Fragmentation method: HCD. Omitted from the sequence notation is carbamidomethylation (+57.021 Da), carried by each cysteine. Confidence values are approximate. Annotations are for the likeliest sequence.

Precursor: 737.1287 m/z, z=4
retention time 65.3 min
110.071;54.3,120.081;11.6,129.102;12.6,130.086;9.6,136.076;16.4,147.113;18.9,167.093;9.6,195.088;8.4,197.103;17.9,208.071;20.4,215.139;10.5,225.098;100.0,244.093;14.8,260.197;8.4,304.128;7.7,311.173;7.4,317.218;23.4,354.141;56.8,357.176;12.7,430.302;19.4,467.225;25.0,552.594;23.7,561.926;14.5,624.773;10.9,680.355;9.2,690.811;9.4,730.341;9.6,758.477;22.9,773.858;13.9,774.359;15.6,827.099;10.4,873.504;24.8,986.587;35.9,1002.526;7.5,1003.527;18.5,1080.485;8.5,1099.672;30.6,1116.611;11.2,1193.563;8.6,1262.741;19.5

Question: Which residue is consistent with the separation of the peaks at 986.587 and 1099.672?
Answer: The gap comes to 113.085. The residue that fits is leucine or isoleucine (L/I), residue mass 113.084.

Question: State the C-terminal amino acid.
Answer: The residue is lysine (K).

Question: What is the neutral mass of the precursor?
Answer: The neutral mass is 2944.486 Da, from (m/z − 1.00728) × 4.

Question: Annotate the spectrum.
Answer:
147.113 → y1+
260.197 → y2+
317.218 → y3+
430.302 → y4+
758.477 → y8+
873.504 → y9+
986.587 → y10+
1099.672 → y11+
1262.741 → y12+
827.099 → y23+++
225.098 → b2+
354.141 → b3+
467.225 → b4+
624.773 → b11++
773.858 → b14++
561.926 → b15+++
129.102 → y1-H2O+
130.086 → y1-NH3+
197.103 → a2+
167.093 → int GH-CO
195.088 → int GH
215.139 → int TL
110.071 → Imm-H
136.076 → Imm-Y
774.359 → b14++ M+1

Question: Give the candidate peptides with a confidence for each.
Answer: SHELPCGHTQTVQAHYILN[Deamidated]GGTLLGLK [99%]